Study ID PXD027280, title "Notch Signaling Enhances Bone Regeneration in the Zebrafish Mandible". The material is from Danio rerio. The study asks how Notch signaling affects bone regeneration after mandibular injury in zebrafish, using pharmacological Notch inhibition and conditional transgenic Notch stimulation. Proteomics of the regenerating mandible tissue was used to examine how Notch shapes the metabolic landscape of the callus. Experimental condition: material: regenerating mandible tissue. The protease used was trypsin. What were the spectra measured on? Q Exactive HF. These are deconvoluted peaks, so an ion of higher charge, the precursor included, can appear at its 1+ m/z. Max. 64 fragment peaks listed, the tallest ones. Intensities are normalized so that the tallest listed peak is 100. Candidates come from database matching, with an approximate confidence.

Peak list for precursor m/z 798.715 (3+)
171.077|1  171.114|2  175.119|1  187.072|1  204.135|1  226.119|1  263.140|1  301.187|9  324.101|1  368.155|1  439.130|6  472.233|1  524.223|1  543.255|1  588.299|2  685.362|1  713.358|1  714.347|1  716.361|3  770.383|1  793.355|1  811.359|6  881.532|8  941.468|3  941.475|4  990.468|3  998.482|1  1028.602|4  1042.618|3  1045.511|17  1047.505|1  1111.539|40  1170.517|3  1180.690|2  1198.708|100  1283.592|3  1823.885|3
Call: GEQGAAGPP[Oxidation]GFQGLP[Oxidation]GPQGATGEPGK
Assignment confidence: long shot, 30%
Alternative assignments: something else (likely, 70%)
Observed mass: 2393.123 Da
Peak annotations: 187.072 (b2+), 204.135 (y2+), 226.119 (int AGP), 301.187 (y3+), 543.255 (int PP[Oxidation]GFQ), 588.299 (y6+), 716.361 (y8+), 770.383 (y16-NH3++), 941.468 (y10+), 998.482 (y11+), 1111.539 (y12+), 1170.517 (b13+), 1283.592 (b14+), 1823.885 (y19+)